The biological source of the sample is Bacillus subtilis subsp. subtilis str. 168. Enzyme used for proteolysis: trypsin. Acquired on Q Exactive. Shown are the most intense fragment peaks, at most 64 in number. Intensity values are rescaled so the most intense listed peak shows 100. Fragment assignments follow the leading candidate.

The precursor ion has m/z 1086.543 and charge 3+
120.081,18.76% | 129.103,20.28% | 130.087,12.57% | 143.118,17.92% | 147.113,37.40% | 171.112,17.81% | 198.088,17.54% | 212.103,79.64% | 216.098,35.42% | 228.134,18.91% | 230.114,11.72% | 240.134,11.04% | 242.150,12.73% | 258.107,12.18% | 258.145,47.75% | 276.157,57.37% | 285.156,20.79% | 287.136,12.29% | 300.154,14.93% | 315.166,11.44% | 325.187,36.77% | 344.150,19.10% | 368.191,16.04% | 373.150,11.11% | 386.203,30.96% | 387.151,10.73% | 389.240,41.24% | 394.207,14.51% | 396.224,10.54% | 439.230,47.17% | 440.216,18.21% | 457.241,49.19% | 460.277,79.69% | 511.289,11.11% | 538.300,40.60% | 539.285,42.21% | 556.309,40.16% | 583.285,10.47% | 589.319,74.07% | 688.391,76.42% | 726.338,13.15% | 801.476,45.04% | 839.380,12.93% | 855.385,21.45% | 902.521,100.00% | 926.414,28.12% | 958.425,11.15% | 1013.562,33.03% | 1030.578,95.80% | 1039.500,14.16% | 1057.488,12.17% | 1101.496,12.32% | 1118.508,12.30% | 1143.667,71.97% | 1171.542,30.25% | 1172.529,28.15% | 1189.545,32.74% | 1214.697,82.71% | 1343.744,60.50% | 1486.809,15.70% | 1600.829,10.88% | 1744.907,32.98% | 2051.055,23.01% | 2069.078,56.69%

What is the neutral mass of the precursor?
The neutral mass is 3256.607 Da, from (m/z − 1.00728) × 3.

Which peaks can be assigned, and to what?
147.113 -> y1+ +K, 276.157 -> y2+ +E, 389.240 -> y3+ +I, 460.277 -> y4+ +A, 589.319 -> y5+ +E, 688.391 -> y6+ +V, 801.476 -> y7+ +I, 902.521 -> y8+ +T, 1030.578 -> y9+ +Q, 1143.667 -> y10+ +L, 1214.697 -> y11+ +A, 1343.744 -> y12+ +E, 1486.809 -> y13+ +E[Methyl], 1600.829 -> y14+ +N, 1744.907 -> y16+ +GS, 2069.078 -> y19+ +PNL, 171.112 -> b2+ +GL, 285.156 -> b3+ +N, 386.203 -> b4+ +T, 457.241 -> b5+ +A, 556.309 -> b6+ +V, 1118.508 -> b12+, 1189.545 -> b13+ +A, 129.103 -> y1-H2O+, 130.087 -> y1-NH3+, 258.145 -> y2-H2O+, 1013.562 -> y9-NH3+, 2051.055 -> y19-H2O+, 368.191 -> b4-H2O+, 439.230 -> b5-H2O+, 440.216 -> b5-NH3+, 538.300 -> b6-H2O+, 539.285 -> b6-NH3+, 839.380 -> b9-H2O+, 1101.496 -> b12-NH3+, 1171.542 -> b13-H2O+, 1172.529 -> b13-NH3+, 143.118 -> a2+, 198.088 -> internal NT-H2O, 212.103 -> internal PN, 216.098 -> internal NT, 228.134 -> internal LN, 230.114 -> internal QT, 242.150 -> internal LQ, 258.107 -> internal NE[Methyl], 287.136 -> internal NTA, 300.154 -> internal VEA, 325.187 -> internal PNL, 387.151 -> internal NE[Methyl]E, 396.224 -> internal APNL, 583.285 -> internal PNLGSN, 120.081 -> F immonium

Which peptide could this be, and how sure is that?
1) GLNTAVGDEGGFAPNLGSNE[Methyl]EALQTIVEAIEK: 0.85

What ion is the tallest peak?
m/z 902.521 corresponds to y8+, i.e. the last 8 residues (TIVEAIEK), charge 1+.

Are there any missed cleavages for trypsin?
None were missed.

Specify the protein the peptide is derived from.
Enolase (eno, P37869), residues 197 to 228.